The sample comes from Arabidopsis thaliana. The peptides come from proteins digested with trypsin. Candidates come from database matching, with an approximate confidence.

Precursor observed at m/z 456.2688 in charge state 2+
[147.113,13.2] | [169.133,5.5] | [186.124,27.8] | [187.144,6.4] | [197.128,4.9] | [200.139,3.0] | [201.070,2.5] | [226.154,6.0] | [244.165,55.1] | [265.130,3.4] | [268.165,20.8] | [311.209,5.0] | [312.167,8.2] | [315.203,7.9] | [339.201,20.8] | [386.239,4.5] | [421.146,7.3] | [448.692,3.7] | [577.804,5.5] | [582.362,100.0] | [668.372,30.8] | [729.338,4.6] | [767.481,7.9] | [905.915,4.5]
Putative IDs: {"GSGKPVAAPK": 0.99}
PTMs: none
Chemical formula: C40H70N12O12
Calculated mass: 910.5236 Da
Precursor error: -0.6 ppm
Intensity explained: 87%
Bonds covered: 6 of 9
Precursor neutral mass: 910.523 Da
Ion assignments:
* 147.113 = y1
* 169.133 = internal PV-CO
* 186.124 = internal GK
* 197.128 = internal PV
* 226.154 = y2-H2O
* 244.165 = y2
* 268.165 = internal PVA
* 312.167 = b4-H2O
* 315.203 = y3
* 339.201 = internal PVAA
* 386.239 = y4
* 582.362 = y6
* 668.372 = b8
* 767.481 = y8